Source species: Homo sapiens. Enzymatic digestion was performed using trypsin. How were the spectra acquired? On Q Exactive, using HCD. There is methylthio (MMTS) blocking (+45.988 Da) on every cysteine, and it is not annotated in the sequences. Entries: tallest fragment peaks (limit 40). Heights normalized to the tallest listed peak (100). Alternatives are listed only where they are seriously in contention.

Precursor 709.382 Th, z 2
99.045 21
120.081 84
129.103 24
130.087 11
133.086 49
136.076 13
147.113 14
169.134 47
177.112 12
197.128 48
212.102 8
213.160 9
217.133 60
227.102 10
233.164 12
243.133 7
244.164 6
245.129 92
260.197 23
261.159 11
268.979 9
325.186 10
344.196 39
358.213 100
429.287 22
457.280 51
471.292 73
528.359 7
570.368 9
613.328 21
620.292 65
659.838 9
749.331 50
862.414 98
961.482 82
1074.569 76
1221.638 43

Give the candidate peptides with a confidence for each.
* VPFLVLECPNLK (99%)

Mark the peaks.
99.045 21 ?
120.081 84 imm F
129.103 24 y1-H2O
130.087 11 y1-NH3
133.086 49 ?
136.076 13 ?
147.113 14 y1
169.134 47 a2
177.112 12 ?
197.128 48 b2
212.102 8 int PN
213.160 9 int LV
217.133 60 int PF-CO
227.102 10 ?
233.164 12 int FL-CO
243.133 7 int LE
244.164 6 ?
245.129 92 int PF
260.197 23 y2
261.159 11 int FL
268.979 9 ?
325.186 10 int PNL
344.196 39 b3
358.213 100 int PFL
429.287 22 a4
457.280 51 b4
471.292 73 y4
528.359 7 ?
570.368 9 int PFLVL
613.328 21 ?
620.292 65 y5
659.838 9 ?
749.331 50 y6
862.414 98 y7
961.482 82 y8
1074.569 76 y9
1221.638 43 y10

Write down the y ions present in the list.
y1, y2, y4, y5, y6, y7, y8, y9 and y10.

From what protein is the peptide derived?
Oligosaccharyltransferase complex subunit OSTC (OSTC, Q9NRP0), residues 7 to 18.

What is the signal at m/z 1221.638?
The ion observed at m/z 1221.638 is y10. It represents the last 10 residues (FLVLECPNLK), charge 1+.

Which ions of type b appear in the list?
b2, b3 and b4.